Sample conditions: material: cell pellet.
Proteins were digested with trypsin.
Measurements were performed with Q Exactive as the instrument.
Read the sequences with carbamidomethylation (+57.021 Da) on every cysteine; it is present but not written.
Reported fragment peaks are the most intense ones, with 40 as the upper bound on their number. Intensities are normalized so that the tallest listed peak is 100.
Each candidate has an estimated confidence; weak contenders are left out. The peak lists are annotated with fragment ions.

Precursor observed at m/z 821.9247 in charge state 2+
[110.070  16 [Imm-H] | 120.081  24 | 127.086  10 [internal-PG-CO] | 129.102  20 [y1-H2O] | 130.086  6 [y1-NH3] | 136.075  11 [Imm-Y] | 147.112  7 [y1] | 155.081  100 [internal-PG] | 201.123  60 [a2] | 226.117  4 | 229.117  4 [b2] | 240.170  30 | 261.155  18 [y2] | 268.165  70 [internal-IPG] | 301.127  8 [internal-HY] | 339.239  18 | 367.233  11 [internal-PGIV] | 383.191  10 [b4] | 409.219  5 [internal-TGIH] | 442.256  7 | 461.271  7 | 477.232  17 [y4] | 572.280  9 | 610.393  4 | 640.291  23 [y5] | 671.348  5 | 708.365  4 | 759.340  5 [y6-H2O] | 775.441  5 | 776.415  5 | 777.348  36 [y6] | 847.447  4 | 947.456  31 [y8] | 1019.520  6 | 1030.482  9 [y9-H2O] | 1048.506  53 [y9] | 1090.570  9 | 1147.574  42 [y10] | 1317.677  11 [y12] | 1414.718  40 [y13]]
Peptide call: DIPGIVTGIHYSENK
Estimated confidence: 0.99
Also possible: nothing close
PTMs: none; Elemental formula: C73H115N19O24; Calculated mass: 1641.8362 Da; Precursor mass error: -0.8 ppm; Matched intensity: 81%; Backbone bonds with an ion: 11 of 14; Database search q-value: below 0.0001; Measured neutral mass: 1641.835 Da